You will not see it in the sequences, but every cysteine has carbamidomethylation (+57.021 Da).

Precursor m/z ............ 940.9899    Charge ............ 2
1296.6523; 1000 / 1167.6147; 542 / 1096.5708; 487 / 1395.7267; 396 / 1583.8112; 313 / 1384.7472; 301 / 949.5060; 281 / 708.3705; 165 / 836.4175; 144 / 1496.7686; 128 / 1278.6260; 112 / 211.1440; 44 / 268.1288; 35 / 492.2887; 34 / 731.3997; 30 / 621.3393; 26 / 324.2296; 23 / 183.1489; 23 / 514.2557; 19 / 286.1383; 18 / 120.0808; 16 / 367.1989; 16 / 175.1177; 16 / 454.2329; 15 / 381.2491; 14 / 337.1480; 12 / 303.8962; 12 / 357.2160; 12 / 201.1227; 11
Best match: LSPSTVEAFLQSEGFLR (confidence 0.99)
Modifications: none
Calculated monoisotopic mass: 1879.9680 Da
Precursor error: -1.5 ppm
Explained intensity: 88%
Bonds covered: 13 of 16
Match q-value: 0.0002
Source protein: Peroxin-3 (PPAR00522_LOCUS14309, A0A7S0V7Y1)
Residues: 178-194
Precursor neutral mass: 1879.965 Da
Order taken from the database: L1-S2, G14-L16
Peak identities: y11 1296.65, y10 1167.61, y9 1096.57, y12 1395.73, y14 1583.81, y8 949.51, y6 708.37, y7 836.42, y13 1496.77, y11-H2O 1278.63, PST-H2O internal 268.13, y4 492.29, y5 621.34, PST internal 286.14, Imm-F 120.08, b4-H2O 367.20, y1 175.12, b2 201.12

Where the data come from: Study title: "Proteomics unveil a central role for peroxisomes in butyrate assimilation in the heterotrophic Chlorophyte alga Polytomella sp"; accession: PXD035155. Source species: Polytomella sp. SAG 198.80. Recorded for this sample: strain: SAG 198.80; material: cells; medium: HAP medium with acetate (1 gC/L); time: exponential growth phase. The digestion used trypsin. Instrument used: Q Exactive HF.